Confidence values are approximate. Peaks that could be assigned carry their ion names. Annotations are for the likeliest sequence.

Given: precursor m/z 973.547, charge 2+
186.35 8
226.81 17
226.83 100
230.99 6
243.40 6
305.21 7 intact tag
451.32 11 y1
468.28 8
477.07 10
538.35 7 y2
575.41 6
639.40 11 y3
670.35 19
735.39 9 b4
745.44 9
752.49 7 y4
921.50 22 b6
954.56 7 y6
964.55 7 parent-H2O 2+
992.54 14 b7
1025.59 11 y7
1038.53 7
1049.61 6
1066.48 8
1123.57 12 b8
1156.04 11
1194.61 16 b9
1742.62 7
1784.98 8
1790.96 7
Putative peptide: [+304.2071]-SQTNSVAMAITSK[+304.2071] 99%
Matched intensity: 36%
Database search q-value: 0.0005
Source protein: ATP synthase subunit b (atpF, Q6MGM2)
Organism: Bdellovibrio bacteriovorus
Observed mass: 1945.079 Da

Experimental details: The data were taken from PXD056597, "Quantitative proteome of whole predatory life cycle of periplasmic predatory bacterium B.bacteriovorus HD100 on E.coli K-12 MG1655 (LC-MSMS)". Species of origin: Bdellovibrio bacteriovorus HD100. Sample details: strain: HD100 and K-12 MG1655; material: cell pellet; genotype: wild type; medium: Ca/HEPES buffer. The proteins underwent trypsin digestion. Acquired on Orbitrap Fusion Lumos.